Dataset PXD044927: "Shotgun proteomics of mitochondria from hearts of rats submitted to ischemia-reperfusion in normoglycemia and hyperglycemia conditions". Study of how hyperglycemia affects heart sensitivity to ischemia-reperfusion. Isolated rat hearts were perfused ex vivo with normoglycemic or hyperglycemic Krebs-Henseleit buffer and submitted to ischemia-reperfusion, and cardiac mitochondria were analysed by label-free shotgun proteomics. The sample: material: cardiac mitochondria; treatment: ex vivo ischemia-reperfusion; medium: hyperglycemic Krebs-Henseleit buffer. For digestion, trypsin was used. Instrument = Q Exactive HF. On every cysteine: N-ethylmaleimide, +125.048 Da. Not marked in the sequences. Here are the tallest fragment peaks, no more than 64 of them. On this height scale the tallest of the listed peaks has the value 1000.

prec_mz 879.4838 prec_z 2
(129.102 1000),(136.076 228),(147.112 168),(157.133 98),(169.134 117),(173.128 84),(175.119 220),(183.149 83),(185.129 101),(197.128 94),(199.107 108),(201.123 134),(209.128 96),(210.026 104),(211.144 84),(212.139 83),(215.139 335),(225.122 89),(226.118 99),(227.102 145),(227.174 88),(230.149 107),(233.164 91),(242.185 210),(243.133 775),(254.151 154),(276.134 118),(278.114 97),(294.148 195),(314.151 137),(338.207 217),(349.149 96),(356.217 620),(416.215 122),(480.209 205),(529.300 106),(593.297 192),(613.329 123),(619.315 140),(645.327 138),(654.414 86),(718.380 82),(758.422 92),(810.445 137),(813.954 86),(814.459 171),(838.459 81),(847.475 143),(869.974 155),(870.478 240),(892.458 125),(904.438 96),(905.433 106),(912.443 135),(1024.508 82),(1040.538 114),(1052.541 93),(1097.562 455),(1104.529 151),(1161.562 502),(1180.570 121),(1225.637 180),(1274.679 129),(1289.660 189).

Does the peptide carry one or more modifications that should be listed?
Yes. On the peptide: oxidation on M14.

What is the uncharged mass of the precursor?
1756.953 Da, found by subtracting 1.00728 from the m/z and multiplying the difference by 2.

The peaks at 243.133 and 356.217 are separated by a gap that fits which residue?
For a gap of 113.084, the match is leucine or isoleucine (L/I), with residue mass 113.084.

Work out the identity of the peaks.
147.11 [y1], 294.15 [y2], 480.21 [y4], 593.30 [y5], 892.46 [y7], 1104.53 [y9], 1161.56 [y10], 1289.66 [y11], 645.33 [y11^2], 758.42 [y13^2], 243.13 [b2], 356.22 [b3], 654.41 [b6], 129.10 [y1-H2O], 230.15 [y2-CH4SO], 276.13 [y2-H2O], 416.22 [y4-CH4SO], 529.30 [y5-CH4SO], 1040.54 [y9-CH4SO], 1097.56 [y10-CH4SO], 613.33 [y11-CH4SO^2], 225.12 [b2-H2O], 338.21 [b3-H2O], 215.14 [a2], 847.48 [p-CH4SO^2], 870.48 [p-H2O^2]

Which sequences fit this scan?
EILLKGPDWILGEM(+15.99)K
Confidence: 0.90

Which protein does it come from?
NADH dehydrogenase [ubiquinone] flavoprotein 1, mitochondrial (Ndufv1, A0A8I6ALF5), residues 67 to 81.